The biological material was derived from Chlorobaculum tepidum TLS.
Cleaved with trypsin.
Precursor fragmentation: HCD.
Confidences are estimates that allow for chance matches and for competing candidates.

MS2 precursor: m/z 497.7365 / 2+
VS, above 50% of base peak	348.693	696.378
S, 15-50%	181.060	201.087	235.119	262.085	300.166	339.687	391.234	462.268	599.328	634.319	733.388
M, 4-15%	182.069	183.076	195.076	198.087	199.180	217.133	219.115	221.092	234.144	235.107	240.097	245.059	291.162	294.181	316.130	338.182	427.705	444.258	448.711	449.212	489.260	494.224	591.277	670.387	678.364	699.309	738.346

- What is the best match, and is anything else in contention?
  NM[Oxidation]VGDAPFK 99%

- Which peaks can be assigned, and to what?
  {"y2": 294.181, "y3": 391.234, "y4": 462.268, "y6": 634.319, "y7": 733.388, "b2": 262.085, "y4-H2O": 444.258, "b2-CH4SO": 198.087, "b2-NH3": 245.059}

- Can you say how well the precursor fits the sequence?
  From the calculated m/z, 497.7368, an error of -0.5 ppm follows.

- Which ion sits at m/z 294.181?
  The identity of the m/z 294.181 peak is y2: the last 2 residues (FK), charge 1+.